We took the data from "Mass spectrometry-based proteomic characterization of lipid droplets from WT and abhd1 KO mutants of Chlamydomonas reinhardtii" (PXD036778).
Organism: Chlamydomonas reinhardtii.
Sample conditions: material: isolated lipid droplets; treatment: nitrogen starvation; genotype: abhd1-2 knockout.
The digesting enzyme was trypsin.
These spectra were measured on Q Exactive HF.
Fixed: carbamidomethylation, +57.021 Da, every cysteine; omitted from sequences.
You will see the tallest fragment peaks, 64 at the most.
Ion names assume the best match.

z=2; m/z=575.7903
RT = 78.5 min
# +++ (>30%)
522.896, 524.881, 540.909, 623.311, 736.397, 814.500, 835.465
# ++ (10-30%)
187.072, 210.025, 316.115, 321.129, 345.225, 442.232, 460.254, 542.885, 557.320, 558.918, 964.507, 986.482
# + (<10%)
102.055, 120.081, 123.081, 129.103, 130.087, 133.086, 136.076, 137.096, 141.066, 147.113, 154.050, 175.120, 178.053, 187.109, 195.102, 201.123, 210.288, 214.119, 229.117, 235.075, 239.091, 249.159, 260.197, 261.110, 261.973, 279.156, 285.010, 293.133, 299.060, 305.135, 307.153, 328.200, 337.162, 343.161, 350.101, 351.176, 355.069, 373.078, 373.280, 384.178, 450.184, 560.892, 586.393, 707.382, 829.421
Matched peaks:
175.12	y1
345.23	y3
460.25	y4
623.31	y5
736.40	y6
835.47	y7
964.51	y8
187.07	b2
316.12	b3
328.20	y3-NH3
102.06	imm(E)
136.08	imm(Y)
Candidates:
1. GEEVLYDLGR: 99%
Modifications: none
Elemental formula: C50H79N13O18
Calculated mass: 1149.5666 Da
Protein: AB hydrolase-1 domain-containing protein (CHLRE_12g489200v5, A0A2K3D289)
Position in protein: 246-255
Taxon: Chlamydomonas reinhardtii
Measured neutral mass: 1149.566 Da